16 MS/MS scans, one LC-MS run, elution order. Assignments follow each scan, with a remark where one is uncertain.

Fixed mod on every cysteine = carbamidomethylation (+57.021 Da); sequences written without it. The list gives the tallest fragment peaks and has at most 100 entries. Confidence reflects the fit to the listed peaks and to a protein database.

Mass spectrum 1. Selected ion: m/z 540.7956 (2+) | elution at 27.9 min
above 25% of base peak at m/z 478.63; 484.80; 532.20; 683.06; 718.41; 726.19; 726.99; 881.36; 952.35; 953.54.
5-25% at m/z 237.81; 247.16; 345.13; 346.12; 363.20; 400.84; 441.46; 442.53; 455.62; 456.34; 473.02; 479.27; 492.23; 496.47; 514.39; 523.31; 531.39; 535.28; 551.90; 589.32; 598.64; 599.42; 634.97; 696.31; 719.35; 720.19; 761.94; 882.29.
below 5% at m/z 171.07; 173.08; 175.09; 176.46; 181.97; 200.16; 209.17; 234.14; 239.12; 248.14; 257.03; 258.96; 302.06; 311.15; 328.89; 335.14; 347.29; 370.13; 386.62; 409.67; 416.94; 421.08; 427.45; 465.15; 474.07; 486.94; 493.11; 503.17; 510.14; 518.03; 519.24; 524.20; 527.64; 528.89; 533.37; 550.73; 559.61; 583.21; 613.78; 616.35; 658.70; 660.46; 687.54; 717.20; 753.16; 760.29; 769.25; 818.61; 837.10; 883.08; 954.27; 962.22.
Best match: KAYPEAFVR
Confidence: 0.90
Precursor mass error: +0.2 ppm
Explained intensity: 34%
Annotation: 718.41 is y6, 532.20 is prec-H2O²⁺, 952.35 is y8, 881.36 is y7, 719.35 is y6 M+1, 345.13 is b3-H2O, 882.29 is y7 M+1, 492.23 is y4, 363.20 is b3, 441.46 is y7²⁺, 589.32 is b5, 493.11 is y4 M+1, 200.16 is b2, 175.09 is y1, 421.08 is y3

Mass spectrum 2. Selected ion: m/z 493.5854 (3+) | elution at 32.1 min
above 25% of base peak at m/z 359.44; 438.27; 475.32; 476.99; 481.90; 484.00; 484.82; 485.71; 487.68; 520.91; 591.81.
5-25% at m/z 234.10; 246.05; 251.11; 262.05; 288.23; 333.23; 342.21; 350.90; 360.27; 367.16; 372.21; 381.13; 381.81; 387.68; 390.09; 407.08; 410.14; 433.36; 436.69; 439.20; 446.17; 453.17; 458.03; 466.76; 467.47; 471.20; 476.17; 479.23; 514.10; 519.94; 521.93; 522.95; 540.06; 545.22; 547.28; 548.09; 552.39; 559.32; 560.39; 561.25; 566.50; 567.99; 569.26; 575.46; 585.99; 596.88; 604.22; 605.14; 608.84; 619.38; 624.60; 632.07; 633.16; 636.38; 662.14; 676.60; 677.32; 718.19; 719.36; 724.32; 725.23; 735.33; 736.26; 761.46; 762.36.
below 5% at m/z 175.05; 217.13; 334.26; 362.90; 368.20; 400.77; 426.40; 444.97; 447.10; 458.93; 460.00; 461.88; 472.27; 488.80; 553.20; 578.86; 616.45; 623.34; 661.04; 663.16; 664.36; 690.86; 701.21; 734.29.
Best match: TDKPYGVNGGMALR
Confidence: 0.98
Precursor mass error: -0.3 ppm
Explained intensity: 25%
Annotation: 487.68 is prec-H2O³⁺, 359.44 is y7²⁺ or y3, 604.22 is y6, 632.07 is y12²⁺, 466.76 is b9²⁺, 761.46 is b7, 547.28 is y5, 718.19 is y7, 288.23 is y2, 662.14 is b6, 762.36 is b7 M+1, 719.36 is y7 M+1, 217.13 is b2, 663.16 is b6 M+1, 175.05 is y1

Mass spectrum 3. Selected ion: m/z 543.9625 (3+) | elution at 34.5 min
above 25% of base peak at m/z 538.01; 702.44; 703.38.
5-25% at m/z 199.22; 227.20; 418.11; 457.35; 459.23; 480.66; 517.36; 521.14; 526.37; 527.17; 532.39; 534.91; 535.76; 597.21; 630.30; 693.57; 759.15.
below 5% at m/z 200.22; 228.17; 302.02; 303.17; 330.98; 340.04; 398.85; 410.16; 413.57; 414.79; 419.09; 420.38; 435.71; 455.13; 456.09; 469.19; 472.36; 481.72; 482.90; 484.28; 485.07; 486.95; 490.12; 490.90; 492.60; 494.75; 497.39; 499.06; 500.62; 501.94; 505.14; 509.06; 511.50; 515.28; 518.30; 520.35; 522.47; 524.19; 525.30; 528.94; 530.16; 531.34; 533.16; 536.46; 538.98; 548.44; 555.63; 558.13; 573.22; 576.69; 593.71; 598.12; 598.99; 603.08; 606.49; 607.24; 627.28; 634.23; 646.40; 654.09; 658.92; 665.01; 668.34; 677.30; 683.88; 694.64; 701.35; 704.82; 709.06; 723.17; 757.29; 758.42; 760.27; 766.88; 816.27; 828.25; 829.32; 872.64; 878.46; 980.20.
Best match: LLSEKGELNEVAAEK
Confidence: 0.90
Precursor mass error: +2.2 ppm
Explained intensity: 35%
Annotation: 702.44 is y13²⁺, 538.01 is prec-H2O³⁺, 199.22 is a2, 227.20 is b2, 517.36 is y5, 418.11 is y4, 658.92 is y12²⁺, 757.29 is b7, 646.40 is y6, 419.09 is y4 M+1

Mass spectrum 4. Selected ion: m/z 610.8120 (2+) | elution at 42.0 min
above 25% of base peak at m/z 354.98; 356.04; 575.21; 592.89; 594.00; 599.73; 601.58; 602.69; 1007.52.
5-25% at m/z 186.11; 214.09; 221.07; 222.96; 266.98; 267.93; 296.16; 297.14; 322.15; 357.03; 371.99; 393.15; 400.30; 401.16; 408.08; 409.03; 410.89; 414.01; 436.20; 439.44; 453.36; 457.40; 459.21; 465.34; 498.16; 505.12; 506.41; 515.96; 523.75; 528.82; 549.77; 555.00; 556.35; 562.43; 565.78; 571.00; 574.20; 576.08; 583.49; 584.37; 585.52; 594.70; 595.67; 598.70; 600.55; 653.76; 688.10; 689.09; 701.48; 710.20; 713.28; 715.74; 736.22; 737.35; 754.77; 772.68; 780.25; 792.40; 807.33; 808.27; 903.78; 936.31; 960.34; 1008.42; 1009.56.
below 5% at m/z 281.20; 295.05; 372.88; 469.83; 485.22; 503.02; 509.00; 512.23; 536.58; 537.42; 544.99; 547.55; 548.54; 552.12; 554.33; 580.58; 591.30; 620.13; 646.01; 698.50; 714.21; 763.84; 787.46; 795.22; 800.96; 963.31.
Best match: NVAEAEVVFDK
Confidence: 0.50
Annotation: 601.58 is prec-H2O²⁺, 1007.52 is y9, 1008.42 is y9 M+1, 214.09 is b2, 409.03 is y3, 186.11 is a2, 736.22 is y6, 936.31 is y8, 807.33 is y7, 713.28 is b7, 485.22 is b5

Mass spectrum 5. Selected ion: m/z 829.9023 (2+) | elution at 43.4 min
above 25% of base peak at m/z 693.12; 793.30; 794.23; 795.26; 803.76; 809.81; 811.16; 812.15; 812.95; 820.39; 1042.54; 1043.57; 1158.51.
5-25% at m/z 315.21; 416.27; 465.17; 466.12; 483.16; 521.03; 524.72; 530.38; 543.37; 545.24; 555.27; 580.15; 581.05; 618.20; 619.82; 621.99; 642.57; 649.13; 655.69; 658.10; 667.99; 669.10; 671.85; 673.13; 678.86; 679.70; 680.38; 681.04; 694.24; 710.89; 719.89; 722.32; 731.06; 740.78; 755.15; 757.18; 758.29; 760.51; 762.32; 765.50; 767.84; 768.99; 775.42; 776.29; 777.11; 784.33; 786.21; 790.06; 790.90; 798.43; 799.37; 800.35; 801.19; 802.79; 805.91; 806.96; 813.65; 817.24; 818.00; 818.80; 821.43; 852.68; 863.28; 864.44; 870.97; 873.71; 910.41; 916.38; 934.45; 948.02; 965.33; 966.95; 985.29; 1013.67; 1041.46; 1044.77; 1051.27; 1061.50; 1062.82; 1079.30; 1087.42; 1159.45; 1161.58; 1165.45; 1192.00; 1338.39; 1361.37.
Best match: unidentified

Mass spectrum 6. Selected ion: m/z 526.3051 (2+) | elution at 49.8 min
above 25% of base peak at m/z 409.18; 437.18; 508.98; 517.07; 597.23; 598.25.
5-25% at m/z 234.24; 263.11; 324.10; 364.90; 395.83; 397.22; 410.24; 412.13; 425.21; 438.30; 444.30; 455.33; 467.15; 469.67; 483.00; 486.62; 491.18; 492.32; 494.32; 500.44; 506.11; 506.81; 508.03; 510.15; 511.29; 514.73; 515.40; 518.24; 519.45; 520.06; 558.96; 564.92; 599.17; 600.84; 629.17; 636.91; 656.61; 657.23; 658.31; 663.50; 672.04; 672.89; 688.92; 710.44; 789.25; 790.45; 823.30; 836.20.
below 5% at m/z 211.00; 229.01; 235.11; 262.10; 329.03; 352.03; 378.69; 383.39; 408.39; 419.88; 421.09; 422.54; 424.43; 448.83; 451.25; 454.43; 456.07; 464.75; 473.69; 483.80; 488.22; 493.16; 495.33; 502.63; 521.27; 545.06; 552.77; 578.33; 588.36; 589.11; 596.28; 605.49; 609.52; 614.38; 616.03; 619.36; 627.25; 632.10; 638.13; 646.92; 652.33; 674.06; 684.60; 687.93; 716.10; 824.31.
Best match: EVLISLYSK
Confidence: 0.80
Annotation: 597.23 is y5, 517.07 is prec-H2O²⁺, 437.18 is b4-H2O, 598.25 is y5 M+1, 710.44 is y6, 438.30 is b4-H2O M+1, 823.30 is y7, 397.22 is y3, 324.10 is b3-H2O, 455.33 is b4, 229.01 is b2, 824.31 is y7 M+1, 211.00 is b2-H2O

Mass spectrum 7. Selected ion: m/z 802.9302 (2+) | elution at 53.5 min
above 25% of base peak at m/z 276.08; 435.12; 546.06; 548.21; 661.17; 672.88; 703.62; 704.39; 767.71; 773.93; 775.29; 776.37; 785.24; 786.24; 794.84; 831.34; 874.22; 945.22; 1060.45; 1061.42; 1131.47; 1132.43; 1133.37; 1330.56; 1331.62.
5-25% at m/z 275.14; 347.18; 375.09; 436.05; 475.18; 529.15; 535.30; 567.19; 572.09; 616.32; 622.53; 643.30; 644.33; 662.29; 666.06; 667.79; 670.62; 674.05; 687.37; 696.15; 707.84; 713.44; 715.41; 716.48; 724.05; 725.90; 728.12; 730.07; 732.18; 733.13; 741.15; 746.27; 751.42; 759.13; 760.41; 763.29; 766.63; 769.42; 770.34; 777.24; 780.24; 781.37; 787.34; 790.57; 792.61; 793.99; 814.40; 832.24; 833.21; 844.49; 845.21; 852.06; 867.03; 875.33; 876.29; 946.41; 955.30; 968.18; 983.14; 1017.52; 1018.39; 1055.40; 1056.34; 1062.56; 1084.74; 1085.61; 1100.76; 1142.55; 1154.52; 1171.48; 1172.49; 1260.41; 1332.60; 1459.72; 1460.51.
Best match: FILVDVDEEEIKR
Confidence: 0.60
Annotation: 672.88 is y11²⁺, 1060.45 is b9, 1061.42 is b9 M+1, 794.84 is prec-NH3²⁺, 793.99 is prec-H2O²⁺, 1171.48 is b10-H2O, 687.37 is b6, 1172.49 is b10-H2O M+1, 616.32 is y10²⁺, 1017.52 is y8

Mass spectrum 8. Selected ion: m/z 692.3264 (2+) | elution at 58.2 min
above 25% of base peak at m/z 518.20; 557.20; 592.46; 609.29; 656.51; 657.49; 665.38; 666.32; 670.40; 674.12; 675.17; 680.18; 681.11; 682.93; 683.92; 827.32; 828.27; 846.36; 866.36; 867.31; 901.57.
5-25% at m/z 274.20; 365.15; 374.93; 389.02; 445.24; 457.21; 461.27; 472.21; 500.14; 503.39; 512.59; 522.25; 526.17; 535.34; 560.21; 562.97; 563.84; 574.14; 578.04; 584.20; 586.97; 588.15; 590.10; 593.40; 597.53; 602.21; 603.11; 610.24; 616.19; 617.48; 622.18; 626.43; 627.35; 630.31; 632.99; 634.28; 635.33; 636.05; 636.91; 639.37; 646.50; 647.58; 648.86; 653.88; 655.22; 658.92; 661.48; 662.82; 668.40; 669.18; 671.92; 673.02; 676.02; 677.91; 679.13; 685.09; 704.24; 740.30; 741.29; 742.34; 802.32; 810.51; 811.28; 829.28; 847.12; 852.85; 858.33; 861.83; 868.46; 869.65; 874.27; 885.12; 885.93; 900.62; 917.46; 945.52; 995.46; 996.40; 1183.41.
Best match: ASDDEPFSGLAFK
Confidence: 0.55
Annotation: 866.36 is y8, 867.31 is y8 M+1, 682.93 is prec-H2O²⁺, 518.20 is b5, 622.18 is y6, 500.14 is b5-H2O, 274.20 is b3, 389.02 is b4, 535.34 is y5, 365.15 is y3, 995.46 is y9

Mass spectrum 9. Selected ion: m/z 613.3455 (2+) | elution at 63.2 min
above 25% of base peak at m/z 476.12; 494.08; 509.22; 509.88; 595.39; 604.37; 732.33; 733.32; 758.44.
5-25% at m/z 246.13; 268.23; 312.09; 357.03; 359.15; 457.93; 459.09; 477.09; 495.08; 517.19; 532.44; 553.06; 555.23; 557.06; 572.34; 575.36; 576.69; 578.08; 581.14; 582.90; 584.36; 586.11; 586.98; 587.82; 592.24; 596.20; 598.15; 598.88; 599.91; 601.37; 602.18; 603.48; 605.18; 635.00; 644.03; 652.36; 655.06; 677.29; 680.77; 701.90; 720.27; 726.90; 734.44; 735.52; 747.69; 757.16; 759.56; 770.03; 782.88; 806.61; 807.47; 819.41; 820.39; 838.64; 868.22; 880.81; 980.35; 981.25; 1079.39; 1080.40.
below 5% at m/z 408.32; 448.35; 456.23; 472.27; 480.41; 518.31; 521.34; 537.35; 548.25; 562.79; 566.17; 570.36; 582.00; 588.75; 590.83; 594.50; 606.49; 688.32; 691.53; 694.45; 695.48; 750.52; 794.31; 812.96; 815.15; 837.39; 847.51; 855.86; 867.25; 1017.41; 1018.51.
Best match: [Gln->pyro-Glu]-QPPTSPYLLVK
Confidence: 0.85
Precursor mass error: +0.8 ppm
Explained intensity: 35%
Annotation: 732.33 is y6, 509.22 is y9²⁺, 604.37 is prec-H2O²⁺, 494.08 is b5, 476.12 is b5-H2O, 1079.39 is b10, 819.41 is y7, 980.35 is b9, 1080.40 is b10 M+1, 820.39 is y7 M+1, 495.08 is b5 M+1, 359.15 is y3, 981.25 is b9 M+1, 246.13 is y2, 867.25 is b8, 1017.41 is y9, 472.27 is y4

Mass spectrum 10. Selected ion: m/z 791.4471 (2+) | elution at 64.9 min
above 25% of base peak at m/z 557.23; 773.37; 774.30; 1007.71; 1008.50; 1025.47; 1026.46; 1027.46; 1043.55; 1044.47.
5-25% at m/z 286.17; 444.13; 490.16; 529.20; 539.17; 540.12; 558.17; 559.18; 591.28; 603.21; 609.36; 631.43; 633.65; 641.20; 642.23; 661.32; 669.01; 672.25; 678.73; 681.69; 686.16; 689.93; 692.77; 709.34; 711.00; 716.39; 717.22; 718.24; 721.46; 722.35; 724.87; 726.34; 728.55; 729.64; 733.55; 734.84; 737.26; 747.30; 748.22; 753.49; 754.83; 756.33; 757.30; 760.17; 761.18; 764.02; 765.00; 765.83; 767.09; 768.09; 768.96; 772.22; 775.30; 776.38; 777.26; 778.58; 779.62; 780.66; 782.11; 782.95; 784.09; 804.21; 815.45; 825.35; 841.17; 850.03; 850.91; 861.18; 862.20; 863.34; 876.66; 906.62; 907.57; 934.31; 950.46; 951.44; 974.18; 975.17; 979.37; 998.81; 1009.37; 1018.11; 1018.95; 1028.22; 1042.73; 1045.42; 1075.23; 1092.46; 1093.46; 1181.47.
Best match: LADTGVPIVLIGEER
Confidence: 0.85
Precursor mass error: +1.4 ppm
Explained intensity: 28%
Annotation: 1025.47 is y9, 1026.46 is y9 M+1, 557.23 is b6, 558.17 is b6 M+1, 539.17 is b6-H2O, 490.16 is y4, 603.21 is y5, 716.39 is y6, 734.84 is y14²⁺, 529.20 is a6, 540.12 is b6-H2O M+1, 591.28 is y11²⁺, 815.45 is y7, 286.17 is y2-H2O

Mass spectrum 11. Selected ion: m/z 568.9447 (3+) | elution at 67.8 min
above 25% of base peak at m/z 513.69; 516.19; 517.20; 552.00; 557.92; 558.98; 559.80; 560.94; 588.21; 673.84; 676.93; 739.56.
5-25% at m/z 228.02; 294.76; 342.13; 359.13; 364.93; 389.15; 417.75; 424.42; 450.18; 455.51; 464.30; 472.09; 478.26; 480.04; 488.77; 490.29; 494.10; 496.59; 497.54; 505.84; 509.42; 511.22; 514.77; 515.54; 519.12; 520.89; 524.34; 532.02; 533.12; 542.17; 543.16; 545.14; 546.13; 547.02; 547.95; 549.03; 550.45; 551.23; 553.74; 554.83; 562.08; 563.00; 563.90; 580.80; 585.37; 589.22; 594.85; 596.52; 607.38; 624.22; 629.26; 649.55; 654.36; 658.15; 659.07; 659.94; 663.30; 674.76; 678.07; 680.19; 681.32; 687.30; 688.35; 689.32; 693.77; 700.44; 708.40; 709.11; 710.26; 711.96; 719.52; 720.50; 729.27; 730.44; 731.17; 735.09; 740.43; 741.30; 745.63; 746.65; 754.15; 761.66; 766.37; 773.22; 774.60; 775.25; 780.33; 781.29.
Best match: [Acetyl]-MATVRQEMQAEVNR
Confidence: 0.35
Annotation: 588.21 is y5, 594.85 is b10²⁺, 424.42 is y7²⁺, 589.22 is y5 M+1, 488.77 is y8²⁺, 731.17 is y12²⁺, 729.27 is b6

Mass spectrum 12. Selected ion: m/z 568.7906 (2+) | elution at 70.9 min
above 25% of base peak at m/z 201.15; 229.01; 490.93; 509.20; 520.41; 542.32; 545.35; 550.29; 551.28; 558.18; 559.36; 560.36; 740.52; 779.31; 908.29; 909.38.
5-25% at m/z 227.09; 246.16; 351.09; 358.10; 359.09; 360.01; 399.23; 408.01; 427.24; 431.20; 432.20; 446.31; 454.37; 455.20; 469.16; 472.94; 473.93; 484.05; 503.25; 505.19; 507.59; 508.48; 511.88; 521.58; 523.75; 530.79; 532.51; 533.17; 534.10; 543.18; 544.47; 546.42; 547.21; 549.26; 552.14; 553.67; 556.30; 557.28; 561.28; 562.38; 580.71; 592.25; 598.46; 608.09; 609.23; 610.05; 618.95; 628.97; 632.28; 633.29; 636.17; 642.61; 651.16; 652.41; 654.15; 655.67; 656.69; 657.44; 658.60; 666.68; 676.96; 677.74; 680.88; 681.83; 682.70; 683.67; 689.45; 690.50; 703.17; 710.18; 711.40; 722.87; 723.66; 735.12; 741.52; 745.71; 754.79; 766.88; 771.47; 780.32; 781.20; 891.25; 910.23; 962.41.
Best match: DIEFSWLAR
Confidence: 0.95
Precursor mass error: +0.4 ppm
Explained intensity: 20%
Annotation: 559.36 is prec-H2O²⁺, 908.29 is y7, 201.15 is a2, 779.31 is y6, 545.35 is y4, 229.01 is b2, 632.28 is y5, 246.16 is y2, 891.25 is b7, 505.19 is b4, 358.10 is b3, 962.41 is b8, 592.25 is b5

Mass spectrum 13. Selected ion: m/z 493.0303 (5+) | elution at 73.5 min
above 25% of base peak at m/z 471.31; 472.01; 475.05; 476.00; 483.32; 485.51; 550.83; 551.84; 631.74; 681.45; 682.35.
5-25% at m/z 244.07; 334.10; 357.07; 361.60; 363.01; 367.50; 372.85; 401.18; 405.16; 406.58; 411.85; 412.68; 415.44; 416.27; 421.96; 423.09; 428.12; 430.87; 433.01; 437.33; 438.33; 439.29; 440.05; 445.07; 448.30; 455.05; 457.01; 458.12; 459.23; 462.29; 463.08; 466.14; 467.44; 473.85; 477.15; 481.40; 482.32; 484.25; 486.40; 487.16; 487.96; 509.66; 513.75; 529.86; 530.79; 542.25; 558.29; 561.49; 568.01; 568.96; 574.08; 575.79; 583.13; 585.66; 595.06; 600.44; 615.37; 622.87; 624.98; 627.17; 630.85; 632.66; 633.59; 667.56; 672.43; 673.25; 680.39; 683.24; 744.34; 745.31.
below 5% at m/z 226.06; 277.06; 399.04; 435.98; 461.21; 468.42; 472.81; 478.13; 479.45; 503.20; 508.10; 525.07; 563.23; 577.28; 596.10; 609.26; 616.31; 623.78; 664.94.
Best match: unassigned

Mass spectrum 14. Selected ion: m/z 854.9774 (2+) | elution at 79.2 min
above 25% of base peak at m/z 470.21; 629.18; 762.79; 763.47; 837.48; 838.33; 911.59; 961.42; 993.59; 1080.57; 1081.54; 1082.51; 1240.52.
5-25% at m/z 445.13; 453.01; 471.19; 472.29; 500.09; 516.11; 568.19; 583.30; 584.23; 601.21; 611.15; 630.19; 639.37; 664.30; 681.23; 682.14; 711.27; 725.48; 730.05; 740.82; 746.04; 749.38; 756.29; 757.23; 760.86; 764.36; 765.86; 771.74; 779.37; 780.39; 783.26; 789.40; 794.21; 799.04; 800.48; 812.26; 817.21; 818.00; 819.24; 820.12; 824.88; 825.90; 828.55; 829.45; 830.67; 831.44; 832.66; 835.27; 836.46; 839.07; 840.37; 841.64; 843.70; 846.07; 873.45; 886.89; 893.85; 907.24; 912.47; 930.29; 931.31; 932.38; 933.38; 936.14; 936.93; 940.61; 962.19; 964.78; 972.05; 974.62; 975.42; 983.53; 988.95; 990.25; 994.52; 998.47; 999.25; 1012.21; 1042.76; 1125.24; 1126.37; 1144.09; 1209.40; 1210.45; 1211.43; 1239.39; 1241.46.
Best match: IAWEEPFGPVVPVLR
Confidence: 0.75
Annotation: 762.79 is y13²⁺, 1080.57 is y10, 629.18 is b5, 779.37 is y7, 836.46 is y8, 1126.37 is b10, 583.30 is y5, 930.29 is b8, 630.19 is b5 M+1, 873.45 is b7, 500.09 is b4, 983.53 is y9, 846.07 is prec-H2O²⁺, 601.21 is a5, 611.15 is b5-H2O, 664.30 is y6-H2O

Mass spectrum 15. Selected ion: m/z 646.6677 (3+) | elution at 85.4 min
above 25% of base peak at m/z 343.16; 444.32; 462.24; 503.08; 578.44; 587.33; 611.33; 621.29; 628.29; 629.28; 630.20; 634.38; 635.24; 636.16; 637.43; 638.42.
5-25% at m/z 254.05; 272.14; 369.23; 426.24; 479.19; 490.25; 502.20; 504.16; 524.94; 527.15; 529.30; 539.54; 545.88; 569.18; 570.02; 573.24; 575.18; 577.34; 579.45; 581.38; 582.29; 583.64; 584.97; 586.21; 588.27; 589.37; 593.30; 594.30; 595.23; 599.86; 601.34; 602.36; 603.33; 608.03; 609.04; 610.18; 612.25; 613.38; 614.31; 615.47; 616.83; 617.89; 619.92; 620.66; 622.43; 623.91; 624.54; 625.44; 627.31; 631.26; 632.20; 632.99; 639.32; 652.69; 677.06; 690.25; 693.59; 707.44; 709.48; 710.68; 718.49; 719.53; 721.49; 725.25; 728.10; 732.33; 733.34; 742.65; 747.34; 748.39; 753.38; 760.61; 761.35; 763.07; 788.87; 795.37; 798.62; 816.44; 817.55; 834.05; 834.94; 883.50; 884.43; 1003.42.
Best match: no reliable match

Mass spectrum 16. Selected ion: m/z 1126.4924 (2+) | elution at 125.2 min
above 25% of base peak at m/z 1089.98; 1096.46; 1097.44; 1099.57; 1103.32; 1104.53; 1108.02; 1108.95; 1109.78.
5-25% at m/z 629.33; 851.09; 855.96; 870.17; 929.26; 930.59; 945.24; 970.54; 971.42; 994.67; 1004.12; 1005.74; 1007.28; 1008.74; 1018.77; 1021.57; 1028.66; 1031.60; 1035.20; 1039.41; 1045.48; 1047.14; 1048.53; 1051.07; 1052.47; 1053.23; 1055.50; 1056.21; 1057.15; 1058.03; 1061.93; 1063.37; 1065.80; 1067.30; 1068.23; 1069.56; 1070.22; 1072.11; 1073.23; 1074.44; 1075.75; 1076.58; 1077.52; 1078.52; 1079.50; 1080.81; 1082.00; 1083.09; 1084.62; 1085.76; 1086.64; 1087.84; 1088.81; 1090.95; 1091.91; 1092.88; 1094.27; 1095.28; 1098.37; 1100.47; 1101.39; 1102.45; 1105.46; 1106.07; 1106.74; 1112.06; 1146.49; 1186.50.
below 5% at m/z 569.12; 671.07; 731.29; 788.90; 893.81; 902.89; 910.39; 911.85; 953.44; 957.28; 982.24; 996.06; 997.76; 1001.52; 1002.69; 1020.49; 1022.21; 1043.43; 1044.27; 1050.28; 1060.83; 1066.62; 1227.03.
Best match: no reliable match

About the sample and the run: Proteins were digested with trypsin. The fragmentation method was CID. Low-resolution MS/MS; allow 0.5 m/z on fragment masses.